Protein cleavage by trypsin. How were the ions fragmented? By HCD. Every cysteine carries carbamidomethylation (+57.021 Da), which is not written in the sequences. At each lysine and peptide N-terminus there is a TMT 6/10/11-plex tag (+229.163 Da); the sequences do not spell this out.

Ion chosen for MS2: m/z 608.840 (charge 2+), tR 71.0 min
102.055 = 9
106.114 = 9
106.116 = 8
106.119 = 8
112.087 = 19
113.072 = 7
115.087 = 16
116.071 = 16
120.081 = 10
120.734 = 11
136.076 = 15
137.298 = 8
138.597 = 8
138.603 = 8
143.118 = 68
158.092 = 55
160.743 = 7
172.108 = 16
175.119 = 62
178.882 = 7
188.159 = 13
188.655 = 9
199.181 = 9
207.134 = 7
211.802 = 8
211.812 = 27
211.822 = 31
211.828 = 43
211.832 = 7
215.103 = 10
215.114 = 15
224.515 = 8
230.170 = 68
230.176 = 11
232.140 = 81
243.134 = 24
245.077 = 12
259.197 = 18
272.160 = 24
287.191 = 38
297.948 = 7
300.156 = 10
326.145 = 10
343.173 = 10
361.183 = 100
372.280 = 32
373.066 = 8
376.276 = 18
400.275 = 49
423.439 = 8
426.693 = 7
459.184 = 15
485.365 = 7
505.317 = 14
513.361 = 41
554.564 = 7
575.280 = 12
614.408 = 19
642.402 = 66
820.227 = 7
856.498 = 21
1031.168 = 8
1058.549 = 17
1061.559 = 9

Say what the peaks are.
175.119: y1 +R
232.140: y2 +G
361.183: y3 +E
575.280: y5 +VD
287.191: b1 +G
400.275: b2 +L
513.361: b3 +L
642.402: b4 +E
856.498: b6 +VD
158.092: y1-NH3
215.114: y2-NH3
343.173: y3-H2O
459.184: y4-NH3
259.197: a1
372.280: a2
485.365: a3
614.408: a4
215.103: int. VD
243.134: int. LE
245.077: int. DE
102.055: immonium E
112.087: immonium R-NH3
230.170: whole tag

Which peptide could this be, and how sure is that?
GLLEVDEGR
Confidence: 99%

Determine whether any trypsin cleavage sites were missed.
None.

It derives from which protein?
Probable arginine--tRNA ligase, cytoplasmic (ArgRS, Q9VXN4), residues 357 to 365.

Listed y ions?
y1, y2, y3 and y5.

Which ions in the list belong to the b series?
b1, b2, b3, b4 and b6.